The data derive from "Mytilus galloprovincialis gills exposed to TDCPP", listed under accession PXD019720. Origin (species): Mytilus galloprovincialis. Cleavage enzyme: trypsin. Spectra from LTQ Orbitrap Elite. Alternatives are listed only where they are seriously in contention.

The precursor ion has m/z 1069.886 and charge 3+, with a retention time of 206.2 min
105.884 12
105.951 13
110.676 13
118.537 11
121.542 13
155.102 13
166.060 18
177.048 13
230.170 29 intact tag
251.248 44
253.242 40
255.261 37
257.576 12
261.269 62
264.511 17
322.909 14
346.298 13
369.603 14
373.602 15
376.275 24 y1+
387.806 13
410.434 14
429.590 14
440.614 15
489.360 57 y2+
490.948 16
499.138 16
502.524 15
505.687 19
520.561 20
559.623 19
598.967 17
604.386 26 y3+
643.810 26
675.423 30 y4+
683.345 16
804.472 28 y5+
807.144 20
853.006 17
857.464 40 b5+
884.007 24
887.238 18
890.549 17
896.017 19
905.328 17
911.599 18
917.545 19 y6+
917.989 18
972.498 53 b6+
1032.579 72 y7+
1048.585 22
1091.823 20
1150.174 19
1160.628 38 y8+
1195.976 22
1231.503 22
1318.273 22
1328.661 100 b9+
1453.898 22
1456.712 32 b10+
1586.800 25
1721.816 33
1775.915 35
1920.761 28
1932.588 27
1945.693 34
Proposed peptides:
- [TMT6plex]-NRELDDLQDQYEVSLQDLEADLK[TMT6plex] [secure]
Formula: C132[13C]8H225N33[15N]2O50 | Calculated monoisotopic mass: 3206.6349 Da | Matched intensity: 33% | Protein's organism: Mytilus galloprovincialis | Observed mass: 3206.636 Da